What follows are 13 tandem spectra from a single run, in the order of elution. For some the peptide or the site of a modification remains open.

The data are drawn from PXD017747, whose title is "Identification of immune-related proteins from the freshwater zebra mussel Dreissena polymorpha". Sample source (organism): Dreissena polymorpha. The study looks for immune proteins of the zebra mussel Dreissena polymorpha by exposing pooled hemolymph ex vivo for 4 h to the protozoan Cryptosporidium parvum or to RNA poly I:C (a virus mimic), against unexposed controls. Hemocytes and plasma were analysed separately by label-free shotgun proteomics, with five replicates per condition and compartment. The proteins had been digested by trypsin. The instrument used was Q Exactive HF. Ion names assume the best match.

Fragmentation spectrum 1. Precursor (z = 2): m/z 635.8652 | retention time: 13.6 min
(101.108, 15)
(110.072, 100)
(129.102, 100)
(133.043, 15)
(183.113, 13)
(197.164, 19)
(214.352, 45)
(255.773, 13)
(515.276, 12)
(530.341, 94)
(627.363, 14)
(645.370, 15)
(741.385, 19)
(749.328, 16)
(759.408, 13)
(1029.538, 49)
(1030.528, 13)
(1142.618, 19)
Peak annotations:
y5: 530.341
y6 +N[Deamidated]: 645.370
y7 +N: 759.408
y10 +AAQ: 1029.538
y10²⁺: 515.276
y11 +L: 1142.618
b7: 741.385
y1-H2O: 129.102
a1: 101.108
prec-NH3²⁺: 627.363
Candidate sequences:
1) KLAAQNN[Deamidated]GIGRK (90%)

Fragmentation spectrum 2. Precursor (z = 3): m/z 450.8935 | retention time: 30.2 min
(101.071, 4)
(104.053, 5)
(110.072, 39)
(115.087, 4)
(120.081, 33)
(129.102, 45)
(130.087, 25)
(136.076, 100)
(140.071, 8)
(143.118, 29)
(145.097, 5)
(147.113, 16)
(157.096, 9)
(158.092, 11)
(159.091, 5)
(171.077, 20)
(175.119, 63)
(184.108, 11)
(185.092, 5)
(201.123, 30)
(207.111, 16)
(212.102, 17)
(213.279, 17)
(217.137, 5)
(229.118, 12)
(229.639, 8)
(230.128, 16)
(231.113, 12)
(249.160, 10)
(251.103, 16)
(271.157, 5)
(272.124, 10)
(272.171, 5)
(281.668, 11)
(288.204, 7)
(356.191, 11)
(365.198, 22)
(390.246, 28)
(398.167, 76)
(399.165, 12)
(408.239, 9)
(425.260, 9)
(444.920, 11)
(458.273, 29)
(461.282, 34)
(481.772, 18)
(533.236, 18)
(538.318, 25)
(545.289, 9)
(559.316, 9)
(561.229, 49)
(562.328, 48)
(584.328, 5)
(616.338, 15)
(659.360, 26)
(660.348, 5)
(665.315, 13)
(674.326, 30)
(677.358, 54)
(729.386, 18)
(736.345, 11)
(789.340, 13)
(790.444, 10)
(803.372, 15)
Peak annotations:
y1 +R: 175.119
y3 +SK: 390.246
y4 +A: 461.282
y5 +T: 562.328
y5²⁺: 281.668
y6 +D: 677.358
y7 +L: 790.444
b2 +QT[Dehydrated]: 212.102
b4 +AD: 398.167
b5 +Y: 561.229
b7 +LD: 789.340
y1-NH3: 158.092
a1: 101.071
a2: 184.108
a5: 533.236
int LD-CO: 201.123
int LD: 229.118
Y immonium: 136.076
Candidate sequences:
1) QT[Dehydrated]ADYLDTASKR (45%)
2) QTAD[Dehydrated]YLDTASKR (40%)
3) anything else (15%)
Localization is not certain.

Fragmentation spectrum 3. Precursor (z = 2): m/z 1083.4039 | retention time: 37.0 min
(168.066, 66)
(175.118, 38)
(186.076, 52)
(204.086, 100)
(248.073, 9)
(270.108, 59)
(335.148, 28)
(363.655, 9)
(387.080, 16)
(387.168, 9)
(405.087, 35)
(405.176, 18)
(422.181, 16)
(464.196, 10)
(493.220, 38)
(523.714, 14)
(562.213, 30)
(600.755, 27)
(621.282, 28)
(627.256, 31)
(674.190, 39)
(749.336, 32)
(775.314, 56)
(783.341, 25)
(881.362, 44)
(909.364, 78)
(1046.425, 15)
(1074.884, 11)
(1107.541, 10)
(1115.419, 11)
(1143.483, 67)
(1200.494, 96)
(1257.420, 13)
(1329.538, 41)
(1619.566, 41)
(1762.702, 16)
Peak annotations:
y1 +R: 175.118
y2 +C[Carbamidomethyl]: 335.148
y3 +S: 422.181
y4 +A: 493.220
y5 +Q: 621.282
y6 +Q: 749.336
y7 +C[Carbamidomethyl]: 909.364
y8 +H: 1046.425
y9 +P: 1143.483
y10 +G: 1200.494
y10²⁺: 600.755
y11 +E: 1329.538
y13²⁺ +GY: 775.314
y15²⁺ +PD: 881.362
b3 +C[Pyro-carbamidomethyl]TC[Carbamidomethyl]: 405.087
b6 +PDG: 674.190
b11: 1257.420
b3-H2O: 387.080
prec-NH3²⁺: 1074.884
int PDG: 270.108
int PDGYE: 562.213
Candidate sequences:
1) C[Pyro-carbamidomethyl]TC[Carbamidomethyl]PDGYEGPHC[Carbamidomethyl]QQASC[Carbamidomethyl]R (75%)
2) anything else (25%)

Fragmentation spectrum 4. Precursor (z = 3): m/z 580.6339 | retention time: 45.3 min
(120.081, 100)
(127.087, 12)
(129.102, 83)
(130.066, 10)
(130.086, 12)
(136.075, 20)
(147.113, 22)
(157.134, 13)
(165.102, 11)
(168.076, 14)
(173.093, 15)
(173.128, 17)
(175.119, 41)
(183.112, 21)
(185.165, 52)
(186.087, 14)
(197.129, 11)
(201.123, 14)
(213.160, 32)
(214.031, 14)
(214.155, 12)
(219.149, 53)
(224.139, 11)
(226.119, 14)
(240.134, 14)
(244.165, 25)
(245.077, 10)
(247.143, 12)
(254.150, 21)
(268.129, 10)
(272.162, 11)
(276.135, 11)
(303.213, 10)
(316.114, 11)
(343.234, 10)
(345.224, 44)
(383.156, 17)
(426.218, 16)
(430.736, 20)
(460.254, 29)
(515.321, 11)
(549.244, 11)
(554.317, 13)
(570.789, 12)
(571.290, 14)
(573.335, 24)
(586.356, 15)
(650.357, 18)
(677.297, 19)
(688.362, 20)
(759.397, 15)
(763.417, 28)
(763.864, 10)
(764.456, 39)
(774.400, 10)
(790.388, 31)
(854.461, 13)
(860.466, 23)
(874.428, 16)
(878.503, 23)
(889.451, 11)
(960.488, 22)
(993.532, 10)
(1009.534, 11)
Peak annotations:
y1 +R: 175.119
y3 +HN: 426.218
y4 +K: 554.317
y6 +PI: 764.456
y7 +N: 878.503
y8 +M: 1009.534
y13²⁺: 763.864
b2 +VL: 213.160
a2: 185.165
Candidate sequences:
1) VLAMDEAMNPIKHNR selected as M+1 (99%)

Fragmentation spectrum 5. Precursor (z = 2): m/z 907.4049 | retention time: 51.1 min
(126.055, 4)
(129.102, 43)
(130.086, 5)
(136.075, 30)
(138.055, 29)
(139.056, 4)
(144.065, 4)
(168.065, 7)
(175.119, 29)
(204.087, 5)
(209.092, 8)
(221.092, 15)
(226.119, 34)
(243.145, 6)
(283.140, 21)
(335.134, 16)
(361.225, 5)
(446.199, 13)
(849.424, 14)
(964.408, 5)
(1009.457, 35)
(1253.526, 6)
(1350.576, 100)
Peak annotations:
y1 +R: 175.119
y6: 849.424
y7 +C[Carbamidomethyl]: 1009.457
y9 +ED: 1253.526
y10 +P: 1350.576
b2 +YG: 221.092
b3 +N: 335.134
b4-NH3: 446.199
int NK: 243.145
Y immonium: 136.075
Candidate sequences:
1) YGNKPEDC[Carbamidomethyl]PYLWDR selected as M+1 (99%)

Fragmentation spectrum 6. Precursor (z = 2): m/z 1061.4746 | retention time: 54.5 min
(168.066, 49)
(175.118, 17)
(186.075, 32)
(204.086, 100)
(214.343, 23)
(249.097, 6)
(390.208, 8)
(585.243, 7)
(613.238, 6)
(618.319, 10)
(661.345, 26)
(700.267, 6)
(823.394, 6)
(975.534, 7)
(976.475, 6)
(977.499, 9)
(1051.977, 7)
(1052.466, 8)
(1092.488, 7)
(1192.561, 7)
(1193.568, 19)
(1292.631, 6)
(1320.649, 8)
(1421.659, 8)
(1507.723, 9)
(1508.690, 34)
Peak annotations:
y1 +R: 175.118
y5: 661.345
y8 +TVD: 976.475
y10 +TD: 1192.561
y13 +SEV: 1507.723
b6: 613.238
b7 +S: 700.267
a6: 585.243
prec-NH3²⁺: 1051.977
y10 M+1: 1193.568
Candidate sequences:
1) GTMGEHSEVTDTVDVSNWR selected as M+2 (90%)

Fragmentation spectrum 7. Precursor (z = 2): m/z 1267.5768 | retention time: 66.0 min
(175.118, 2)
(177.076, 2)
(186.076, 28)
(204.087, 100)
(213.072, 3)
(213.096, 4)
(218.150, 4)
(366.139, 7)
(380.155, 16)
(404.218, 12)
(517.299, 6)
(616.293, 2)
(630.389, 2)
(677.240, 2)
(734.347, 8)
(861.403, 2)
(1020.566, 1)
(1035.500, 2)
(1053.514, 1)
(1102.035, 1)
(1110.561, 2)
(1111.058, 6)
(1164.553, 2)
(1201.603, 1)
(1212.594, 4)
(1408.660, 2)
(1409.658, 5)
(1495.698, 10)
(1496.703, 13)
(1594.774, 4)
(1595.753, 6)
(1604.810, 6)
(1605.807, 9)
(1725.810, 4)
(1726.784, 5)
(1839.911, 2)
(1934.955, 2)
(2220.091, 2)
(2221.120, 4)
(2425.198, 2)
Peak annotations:
y1 +R: 175.118
y3 +QT: 404.218
y6 +SQD: 734.347
y9 +TTV: 1035.500
y10 +Q[Deamidated]: 1164.553
y13 +GTS: 1409.658
y14 +S: 1496.703
y15 +V: 1595.753
y16 +M: 1726.784
y17 +L: 1839.911
b6-NH3: 677.240
Candidate sequences:
1) STEFDNLMVSGTSQ[Deamidated]TTVSQDQTR selected as M+1 (75%)
2) STEFDN[Deamidated]LMVSGTSQTTVSQDQTR selected as M+1 (10%)
3) anything else (15%)

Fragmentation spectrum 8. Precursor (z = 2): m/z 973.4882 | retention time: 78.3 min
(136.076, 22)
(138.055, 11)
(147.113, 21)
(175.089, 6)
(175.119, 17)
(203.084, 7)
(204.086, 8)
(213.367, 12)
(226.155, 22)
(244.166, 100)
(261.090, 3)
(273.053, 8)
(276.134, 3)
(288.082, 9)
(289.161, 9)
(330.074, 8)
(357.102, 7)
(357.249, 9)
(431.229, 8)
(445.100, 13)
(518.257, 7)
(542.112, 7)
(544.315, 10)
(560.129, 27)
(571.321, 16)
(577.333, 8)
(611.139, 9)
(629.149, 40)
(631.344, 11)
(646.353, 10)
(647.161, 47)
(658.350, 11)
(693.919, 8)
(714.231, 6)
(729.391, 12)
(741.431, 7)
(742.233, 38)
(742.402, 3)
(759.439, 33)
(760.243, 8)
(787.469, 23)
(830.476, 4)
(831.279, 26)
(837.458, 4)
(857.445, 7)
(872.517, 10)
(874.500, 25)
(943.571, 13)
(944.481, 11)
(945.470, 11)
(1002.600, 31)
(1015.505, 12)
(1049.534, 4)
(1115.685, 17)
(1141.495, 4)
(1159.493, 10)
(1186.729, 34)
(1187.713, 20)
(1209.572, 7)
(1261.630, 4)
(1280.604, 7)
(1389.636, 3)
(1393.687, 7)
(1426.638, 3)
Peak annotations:
y1 +K: 147.113
y2 +P: 244.166
y3 +L: 357.249
y5 +GY: 577.333
y7 +PI: 787.469
y8 +S: 874.500
y9 +K: 1002.600
y10 +I: 1115.685
y11 +A: 1186.729
y13²⁺ +SI: 693.919
y16²⁺ +GDD: 837.458
b2 +C[Pyro-carbamidomethyl]E: 273.053
b3 +G: 330.074
b4 +D: 445.100
b5 +D: 560.129
b6 +S: 647.161
b7 +I: 760.243
b8 +A: 831.279
b11 +IKS: 1159.493
b14 +PIG: 1426.638
y2-H2O: 226.155
b5-H2O: 542.112
b6-H2O: 629.149
b7-H2O: 742.233
int GDD: 288.082
int PIGY: 431.229
int PIGYL: 544.315
Y immonium: 136.076
Candidate sequences:
1) C[Pyro-carbamidomethyl]EGDDSIAIKSPIGYLPK (75%)
2) anything else (25%)

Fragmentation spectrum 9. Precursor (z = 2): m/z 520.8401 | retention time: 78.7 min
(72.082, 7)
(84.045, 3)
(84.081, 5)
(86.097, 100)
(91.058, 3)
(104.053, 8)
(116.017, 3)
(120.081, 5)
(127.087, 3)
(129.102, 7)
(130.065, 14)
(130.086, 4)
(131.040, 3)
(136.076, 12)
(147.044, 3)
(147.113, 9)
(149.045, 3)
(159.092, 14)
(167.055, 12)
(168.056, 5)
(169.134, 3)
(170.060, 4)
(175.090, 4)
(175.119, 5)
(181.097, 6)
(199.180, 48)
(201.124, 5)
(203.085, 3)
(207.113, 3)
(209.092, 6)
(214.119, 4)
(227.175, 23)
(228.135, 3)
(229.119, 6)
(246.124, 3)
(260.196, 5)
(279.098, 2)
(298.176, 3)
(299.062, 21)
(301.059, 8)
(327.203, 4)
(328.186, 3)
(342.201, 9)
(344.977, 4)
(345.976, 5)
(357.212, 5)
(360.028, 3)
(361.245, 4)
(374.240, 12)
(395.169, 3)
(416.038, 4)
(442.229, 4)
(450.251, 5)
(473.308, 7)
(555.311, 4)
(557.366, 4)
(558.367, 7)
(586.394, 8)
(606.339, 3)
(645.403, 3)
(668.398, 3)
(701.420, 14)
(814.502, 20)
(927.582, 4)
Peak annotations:
y1 +K: 147.113
y2 +L: 260.196
y3 +N: 374.240
y4 +V: 473.308
y5 +I: 586.394
y6 +D: 701.420
y7 +L: 814.502
y8 +I: 927.582
b2 +II: 227.175
y1-H2O: 129.102
y1-NH3: 130.086
y3-NH3: 357.212
a2: 199.180
int LD-CO: 201.124
int VN: 214.119
int NL: 228.135
int LD: 229.119
int IVN: 327.203
int DIV: 328.186
int ILD: 342.201
int DIVN: 442.229
V immonium: 72.082
K-NH3 immonium: 84.081
L/I immonium: 86.097
Candidate sequences:
1) IILDIVNLK (75%)
2) anything else (25%)

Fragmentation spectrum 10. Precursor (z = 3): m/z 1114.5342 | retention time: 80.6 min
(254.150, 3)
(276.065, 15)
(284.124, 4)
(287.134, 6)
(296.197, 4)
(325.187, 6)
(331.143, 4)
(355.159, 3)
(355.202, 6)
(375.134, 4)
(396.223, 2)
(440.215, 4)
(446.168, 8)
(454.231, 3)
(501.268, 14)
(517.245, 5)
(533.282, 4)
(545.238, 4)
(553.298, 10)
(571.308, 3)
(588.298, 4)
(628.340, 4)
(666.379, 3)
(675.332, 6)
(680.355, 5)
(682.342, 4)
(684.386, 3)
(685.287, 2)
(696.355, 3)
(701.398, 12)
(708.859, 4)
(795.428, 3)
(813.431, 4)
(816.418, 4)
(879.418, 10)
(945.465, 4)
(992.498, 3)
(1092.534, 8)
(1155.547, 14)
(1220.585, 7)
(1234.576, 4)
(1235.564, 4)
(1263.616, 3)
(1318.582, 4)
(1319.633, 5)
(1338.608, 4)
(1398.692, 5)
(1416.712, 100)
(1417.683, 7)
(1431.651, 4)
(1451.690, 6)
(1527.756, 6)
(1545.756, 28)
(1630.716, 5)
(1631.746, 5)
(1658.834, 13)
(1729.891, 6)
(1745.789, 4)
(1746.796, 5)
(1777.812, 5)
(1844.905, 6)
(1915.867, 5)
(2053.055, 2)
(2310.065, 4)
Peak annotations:
y5: 501.268
y6 +S: 588.298
y7 +S: 675.332
y9 +GF: 879.418
y9²⁺: 440.215
y10 +I: 992.498
y16: 1630.716
y17 +F: 1777.812
y22: 2310.065
b3 +GLC[Carbamidomethyl]: 331.143
b4 +D: 446.168
b5 +V: 545.238
b7-H2O: 685.287
b15-NH3: 1545.756
a5: 517.245
int PAD: 284.124
int PVQ: 325.187
int PADA: 355.159
int C[Carbamidomethyl]DV: 375.134
int PVQA: 396.223
int PVQAH: 533.282
int PVQAHF: 680.355
Candidate sequences:
1) GLC[Carbamidomethyl]DVGTITIPVQAHFGSTDDYIGFSSPADAK selected as M+2 (90%)

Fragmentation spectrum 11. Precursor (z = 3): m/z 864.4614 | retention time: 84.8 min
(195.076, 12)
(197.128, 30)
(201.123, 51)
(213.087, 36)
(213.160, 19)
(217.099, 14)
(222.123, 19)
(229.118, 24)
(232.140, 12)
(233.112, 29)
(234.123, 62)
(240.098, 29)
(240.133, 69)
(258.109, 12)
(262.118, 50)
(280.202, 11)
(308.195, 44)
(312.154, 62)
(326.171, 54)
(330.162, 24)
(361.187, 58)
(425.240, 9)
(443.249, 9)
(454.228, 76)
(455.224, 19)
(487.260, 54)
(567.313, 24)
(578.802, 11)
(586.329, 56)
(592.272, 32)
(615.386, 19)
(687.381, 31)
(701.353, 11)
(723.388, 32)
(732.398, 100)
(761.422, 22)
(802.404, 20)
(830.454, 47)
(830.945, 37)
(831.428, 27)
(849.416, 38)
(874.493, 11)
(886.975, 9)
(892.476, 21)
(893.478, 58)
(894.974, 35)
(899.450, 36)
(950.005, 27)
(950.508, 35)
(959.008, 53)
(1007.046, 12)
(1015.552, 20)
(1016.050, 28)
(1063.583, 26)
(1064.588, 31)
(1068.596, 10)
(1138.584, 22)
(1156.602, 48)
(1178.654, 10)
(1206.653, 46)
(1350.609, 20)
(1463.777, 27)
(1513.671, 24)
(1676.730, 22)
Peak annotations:
y2 +VD: 233.112
b7: 849.416
b10 +PPL: 1156.602
b10²⁺: 578.802
b13 +PPL: 1463.777
b13²⁺: 732.398
b15²⁺ +PV: 830.454
b16²⁺ +E: 894.974
b17²⁺ +Q: 959.008
b18²⁺ +I: 1015.552
b2-H2O: 240.133
b10-H2O: 1138.584
b13-H2O²⁺: 723.388
b17-H2O²⁺: 950.005
b17-NH3²⁺: 950.508
b18-NH3²⁺: 1007.046
int PPL: 308.195
int VET-H2O: 312.154
int PVE: 326.171
int VET: 330.162
int IVET: 443.249
int PVEQ: 454.228
int PVEQI: 567.313
int PDELH: 592.272
int PPLPPL: 615.386
b18²⁺ M+1: 1016.050
Candidate sequences:
1) EKPDELHPPLPPLPVEQIVETVD (90%)

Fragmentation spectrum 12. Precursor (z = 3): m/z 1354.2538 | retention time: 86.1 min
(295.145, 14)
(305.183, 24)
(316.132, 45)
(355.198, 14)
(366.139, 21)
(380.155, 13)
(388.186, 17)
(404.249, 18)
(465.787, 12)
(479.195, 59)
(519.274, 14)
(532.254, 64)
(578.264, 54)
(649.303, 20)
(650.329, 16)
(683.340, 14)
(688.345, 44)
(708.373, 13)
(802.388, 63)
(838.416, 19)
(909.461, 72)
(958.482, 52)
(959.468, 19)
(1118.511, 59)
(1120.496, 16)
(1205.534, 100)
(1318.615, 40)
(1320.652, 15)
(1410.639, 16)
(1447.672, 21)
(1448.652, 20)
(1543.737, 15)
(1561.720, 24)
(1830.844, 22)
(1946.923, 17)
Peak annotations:
y4: 532.254
y6 +GV: 688.345
y7 +N: 802.388
y9 +GV: 958.482
y10 +C[Carbamidomethyl]: 1118.511
y11 +S: 1205.534
y12 +I: 1318.615
y13 +E: 1447.672
y3-NH3: 355.198
y14-NH3: 1543.737
Candidate sequences:
1) GIAVEC[Carbamidomethyl]TC[Carbamidomethyl]SC[Carbamidomethyl]DGSYYC[Carbamidomethyl]TGITEIIEISC[Carbamidomethyl]GVNGVC[Carbamidomethyl]QPK selected as M+3 (60%)
2) anything else (40%)

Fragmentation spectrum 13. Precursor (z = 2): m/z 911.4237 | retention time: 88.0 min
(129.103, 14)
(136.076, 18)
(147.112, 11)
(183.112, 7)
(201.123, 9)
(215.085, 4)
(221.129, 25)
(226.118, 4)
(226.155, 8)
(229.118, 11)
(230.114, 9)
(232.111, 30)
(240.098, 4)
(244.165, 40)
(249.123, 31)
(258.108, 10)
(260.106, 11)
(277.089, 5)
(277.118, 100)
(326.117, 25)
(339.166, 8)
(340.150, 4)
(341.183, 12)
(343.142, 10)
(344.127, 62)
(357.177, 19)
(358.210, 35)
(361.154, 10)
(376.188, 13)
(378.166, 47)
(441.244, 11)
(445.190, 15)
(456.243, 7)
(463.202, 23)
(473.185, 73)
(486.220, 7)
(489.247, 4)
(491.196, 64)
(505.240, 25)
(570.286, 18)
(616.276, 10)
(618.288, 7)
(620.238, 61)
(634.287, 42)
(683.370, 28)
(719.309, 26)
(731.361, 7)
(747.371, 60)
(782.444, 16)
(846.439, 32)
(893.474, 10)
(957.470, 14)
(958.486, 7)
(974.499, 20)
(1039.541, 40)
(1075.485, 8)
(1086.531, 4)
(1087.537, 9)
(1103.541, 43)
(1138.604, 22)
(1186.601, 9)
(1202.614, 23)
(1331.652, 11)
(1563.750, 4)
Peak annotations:
y1 +K: 147.112
y2 +P: 244.165
y3 +N: 358.210
y4 +M[Oxidation]: 505.240
y5 +E: 634.287
y6 +I: 747.371
y7 +V: 846.439
y8 +Q: 974.499
y9 +E: 1103.541
y10 +V: 1202.614
y11 +E: 1331.652
b3 +C[Pyro-carbamidomethyl]VT: 344.127
b4 +F: 491.196
b5 +E: 620.238
b6 +V: 719.309
b9 +EQV: 1075.485
y1-H2O: 129.103
y2-H2O: 226.155
y3-NH3: 341.183
y4-CH4SO: 441.244
y5-CH4SO: 570.286
y5-H2O: 616.276
y6-CH4SO: 683.370
y7-CH4SO: 782.444
y8-NH3: 957.470
y9-CH4SO: 1039.541
y10-CH4SO: 1138.604
b3-H2O: 326.117
b4-H2O: 473.185
a2: 215.085
a4: 463.202
int VT-H2O: 183.112
int VT: 201.123
int TF-CO: 221.129
int EV: 229.118
int EQ-CO: 230.114
int EQ-H2O: 240.098
int TF: 249.123
int EQ: 258.108
int FE: 277.118
int VEQ-H2O: 339.166
int VEQ: 357.177
int FEV: 376.188
int TFE: 378.166
int VEQV: 456.243
int EVEQ: 486.220
Candidate sequences:
1) C[Pyro-carbamidomethyl]VTFEVEQVIEM[Oxidation]NPK (70%)
2) anything else (30%)